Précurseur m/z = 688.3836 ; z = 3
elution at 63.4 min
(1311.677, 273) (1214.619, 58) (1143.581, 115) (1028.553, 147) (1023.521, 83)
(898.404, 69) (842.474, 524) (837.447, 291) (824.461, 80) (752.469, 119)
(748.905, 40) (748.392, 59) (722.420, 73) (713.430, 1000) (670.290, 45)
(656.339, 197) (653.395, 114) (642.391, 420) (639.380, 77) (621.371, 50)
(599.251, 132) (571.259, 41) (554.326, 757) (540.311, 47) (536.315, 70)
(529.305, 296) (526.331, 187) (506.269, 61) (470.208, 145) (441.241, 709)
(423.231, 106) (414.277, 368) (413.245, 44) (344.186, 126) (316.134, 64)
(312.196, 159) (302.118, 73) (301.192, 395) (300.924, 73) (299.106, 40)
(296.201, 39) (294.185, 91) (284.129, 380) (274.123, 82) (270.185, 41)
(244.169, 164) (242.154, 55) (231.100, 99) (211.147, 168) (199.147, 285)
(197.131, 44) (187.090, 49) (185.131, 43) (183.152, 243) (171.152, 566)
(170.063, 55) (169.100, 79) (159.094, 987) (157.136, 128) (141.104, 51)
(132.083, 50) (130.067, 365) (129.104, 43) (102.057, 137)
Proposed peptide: VVPITEIPADWEALDIGPK
Match confidence: 99%
Competing matches: none
Monoisotopic mass: 2062.0987 Da | Error: +14.7 ppm | Protein: Phosphoglycerate kinase (pgk, A0A1D2KJJ8) | Location: 280-298
Marked peaks:
(1311.677, 273) [y12+] (1214.619, 58) [y11+] (1143.581, 115) [y10+] (1028.553, 147) [y9+] (1023.521, 83) [?]
(898.404, 69) [?] (842.474, 524) [y8+] (837.447, 291) [?] (824.461, 80) [y8-H2O+] (752.469, 119) [b7+]
(748.905, 40) [?] (748.392, 59) [?] (722.420, 73) [?] (713.430, 1000) [y7+] (670.290, 45) [int(PADWEA)]
(656.339, 197) [y12++] (653.395, 114) [?] (642.391, 420) [y6+] (639.380, 77) [b6+] (621.371, 50) [b6-H2O+]
(599.251, 132) [int(PADWE)] (571.259, 41) [?] (554.326, 757) [int(PITEI)] (540.311, 47) [?] (536.315, 70) [?]
(529.305, 296) [y5+] (526.331, 187) [?] (506.269, 61) [y9-NH3++] (470.208, 145) [int(PADW)] (441.241, 709) [int(PITE)]
(423.231, 106) [?] (414.277, 368) [y4+] (413.245, 44) [int(ALDI)] (344.186, 126) [int(ITE)] (316.134, 64) [int(WE)]
(312.196, 159) [int(PIT)] (302.118, 73) [int(DW)] (301.192, 395) [y3+] (300.924, 73) [?] (299.106, 40) [?]
(296.201, 39) [b3+] (294.185, 91) [int(PIT-H2O)] (284.129, 380) [int(PAD)] (274.123, 82) [int(DW-CO)] (270.185, 41) [?]
(244.169, 164) [y2+] (242.154, 55) [?] (231.100, 99) [int(TE)] (211.147, 168) [int(PI)] (199.147, 285) [b2+]
(197.131, 44) [int(VP)] (187.090, 49) [?] (185.131, 43) [int(AL)] (183.152, 243) [int(PI-CO)] (171.152, 566) [a2+]
(170.063, 55) [?] (169.100, 79) [int(PA)] (159.094, 987) [imm W] (157.136, 128) [int(AL-CO)] (141.104, 51) [int(PA-CO)]
(132.083, 50) [?] (130.067, 365) [?] (129.104, 43) [y1-H2O+] (102.057, 137) [imm E]

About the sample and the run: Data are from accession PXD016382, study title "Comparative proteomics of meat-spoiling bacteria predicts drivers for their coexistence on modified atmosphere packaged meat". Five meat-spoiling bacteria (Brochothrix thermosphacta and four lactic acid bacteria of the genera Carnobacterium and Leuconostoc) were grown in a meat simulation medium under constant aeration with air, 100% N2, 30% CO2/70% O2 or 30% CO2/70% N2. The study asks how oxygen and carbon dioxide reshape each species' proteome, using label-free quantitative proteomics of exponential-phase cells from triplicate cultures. Sample conditions: material: bacterial cells; medium: meat simulation medium; time: exponential growth phase. The peptides come from proteins digested with trypsin. The fragmentation method was HCD, and the measurements were made on Q Exactive HF-X.